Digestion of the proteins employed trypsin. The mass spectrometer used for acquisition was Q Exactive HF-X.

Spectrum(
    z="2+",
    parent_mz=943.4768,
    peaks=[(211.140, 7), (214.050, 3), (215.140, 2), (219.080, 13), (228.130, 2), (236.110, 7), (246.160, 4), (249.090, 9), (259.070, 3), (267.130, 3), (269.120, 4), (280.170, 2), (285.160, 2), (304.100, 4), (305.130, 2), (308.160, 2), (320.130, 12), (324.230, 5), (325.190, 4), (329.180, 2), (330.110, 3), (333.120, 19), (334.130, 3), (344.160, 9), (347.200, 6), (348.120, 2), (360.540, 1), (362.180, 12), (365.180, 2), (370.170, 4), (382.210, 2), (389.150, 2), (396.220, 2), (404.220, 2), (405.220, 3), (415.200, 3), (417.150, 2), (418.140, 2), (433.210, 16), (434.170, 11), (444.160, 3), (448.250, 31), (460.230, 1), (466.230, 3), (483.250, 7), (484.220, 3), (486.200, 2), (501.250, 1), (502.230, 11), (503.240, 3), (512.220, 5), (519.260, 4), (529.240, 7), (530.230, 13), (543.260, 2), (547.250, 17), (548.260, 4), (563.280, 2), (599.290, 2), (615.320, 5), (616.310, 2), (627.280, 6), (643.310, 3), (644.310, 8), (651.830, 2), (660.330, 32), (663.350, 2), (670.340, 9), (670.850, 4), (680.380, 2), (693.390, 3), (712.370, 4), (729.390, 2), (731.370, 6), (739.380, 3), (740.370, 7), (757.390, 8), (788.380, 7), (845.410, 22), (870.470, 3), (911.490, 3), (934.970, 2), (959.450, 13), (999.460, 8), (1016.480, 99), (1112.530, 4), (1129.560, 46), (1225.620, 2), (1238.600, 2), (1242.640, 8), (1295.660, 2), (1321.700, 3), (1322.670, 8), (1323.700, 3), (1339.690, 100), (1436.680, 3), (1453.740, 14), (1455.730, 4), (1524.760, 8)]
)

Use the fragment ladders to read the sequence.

Neutral precursor mass: 1884.939 Da, from m/z 943.4768 at charge 2+.

Stepping through the y ions from the C-terminus, beginning from water plus a proton (19.018):
y2 246.160: +227.142 = tentatively A + R, or L/I + N, or Q + V, order unknown
y3 347.200: +101.040 = T
y4 448.250: +101.050 = T
y5 563.280: +115.030 = D
y6 660.330: +97.050 = P
y7 731.370: +71.040 = A
y8 788.380: +57.010 = G
y9 845.410: +57.030 = G
y10 959.450: +114.040 = N
y11 1016.480: +57.030 = G
y12 1129.560: +113.080 = L/I
y13 1242.640: +113.080 = L/I
y14 1339.690: +97.050 = P
y15 1453.740: +114.050 = N
y16 1524.760: +71.020 = A
Subtracting the last y ion from MH+: 361.19 = an unresolved gap

b series read N-terminus first; origin at a proton (1.007):
b2 215.140: +214.133 = tentatively L/I + T, order unknown
b3 362.180: +147.040 = M(+15.99)
b4 433.210: +71.030 = A
b5 547.250: +114.040 = N
b6 644.310: +97.060 = P
b7 757.390: +113.080 = L/I
b8 870.470: +113.080 = L/I

What the steps support is <gap 214.133>M[Oxidation]ANPLLGNGGAPDTT<gap 227.142>; they leave the rest open. Any L could be I.

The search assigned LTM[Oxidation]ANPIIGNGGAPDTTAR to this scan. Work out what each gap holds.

214.133: LT, 214.132 by calculation
227.142: AR, 227.138 by calculation
Calculated mass 1884.936 Da; observed 1884.939 Da.

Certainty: almost certain
Explained peaks:
  1339.69 y14
  1016.48 y11
  1129.56 y12
  660.33 y6
  448.25 y4
  845.41 y9
  333.12 int(M[Oxidation]AN)
  547.25 b5
  433.21 b4
  1453.74 y15
  219.08 int(M[Oxidation]A)
  959.45 y10
  530.23 b5-NH3
  362.18 b3
  434.17 int(TM[Oxidation]AN)
  670.34 y14++
  249.09 int(TM[Oxidation])
  344.16 b3-H2O
  1242.64 y13
  1322.67 y14-NH3
  757.39 b7
  644.31 b6
  1524.76 y16
  999.46 y11-NH3
  529.24 b5-H2O
  740.37 b7-NH3
  788.38 y8
  627.28 b6-NH3
  347.20 y3
  731.37 y7
  324.23 int(PII)
  246.16 y2
  1112.53 y12-NH3
  519.26 a5
  643.31 y6-NH3
  870.47 b8
  739.38 b7-H2O
  693.39 b7-CH4SO
  415.20 b4-H2O
  1321.70 y14-H2O
  729.39 a7
  563.28 y5
  934.97 p-NH3++
  616.31 a6
  1225.62 y13-NH3
  215.14 b2